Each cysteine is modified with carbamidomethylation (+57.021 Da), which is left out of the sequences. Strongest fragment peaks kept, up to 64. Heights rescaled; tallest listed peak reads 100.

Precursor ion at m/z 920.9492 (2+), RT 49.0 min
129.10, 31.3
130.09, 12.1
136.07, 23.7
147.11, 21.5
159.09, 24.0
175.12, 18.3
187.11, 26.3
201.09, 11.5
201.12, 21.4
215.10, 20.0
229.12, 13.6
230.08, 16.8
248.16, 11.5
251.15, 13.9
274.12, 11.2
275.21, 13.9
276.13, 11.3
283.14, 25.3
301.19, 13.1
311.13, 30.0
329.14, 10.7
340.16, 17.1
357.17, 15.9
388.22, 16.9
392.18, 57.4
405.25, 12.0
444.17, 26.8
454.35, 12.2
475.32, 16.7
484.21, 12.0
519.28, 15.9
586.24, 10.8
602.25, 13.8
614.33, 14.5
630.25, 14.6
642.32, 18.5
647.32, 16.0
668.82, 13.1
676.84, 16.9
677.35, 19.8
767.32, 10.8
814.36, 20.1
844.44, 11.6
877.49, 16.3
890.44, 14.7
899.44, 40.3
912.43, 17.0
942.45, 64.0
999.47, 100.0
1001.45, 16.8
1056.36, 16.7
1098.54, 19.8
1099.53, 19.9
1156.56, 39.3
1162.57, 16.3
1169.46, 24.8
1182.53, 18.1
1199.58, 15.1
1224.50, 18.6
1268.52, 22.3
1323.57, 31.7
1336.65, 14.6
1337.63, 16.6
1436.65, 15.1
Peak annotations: b3 (392.18) | b11 (1323.57) | y1-H2O (129.10) | immonium Y (136.07) | y1 (147.11) | b7 (814.36) | b10 (1224.50) | b5 (642.32) | y10-NH3 (1182.53) | precursor-NH3++ (912.43) | y3-NH3 (388.22) | b12 (1436.65) | y10 (1199.58) | y11 (1336.65) | a5 (614.33) | y11++ (668.82) | y2-NH3 (301.19) | y1-NH3 (130.09) | y3 (405.25)
Peptide: LYDLHGDCSYVLSK[Carbamyl]K
Estimated probability: 90%
PTMs: carbamylation on K14
Chemical formula: C81H125N21O26S
Precursor mass error: +0.7 ppm
Explained intensity: 29%
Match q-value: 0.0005
Taxon: Homo sapiens
Observed mass: 1839.884 Da
Residues the ladder does not order: L1-D3, G6-D7, C8-Y10, S13-K14

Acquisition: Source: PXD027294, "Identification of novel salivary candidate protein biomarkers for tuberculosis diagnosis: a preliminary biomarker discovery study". The sample analysed here came from Homo sapiens. Sample conditions: material: saliva. The proteins underwent trypsin digestion. Mass spectrometer Q Exactive, fragmentation HCD.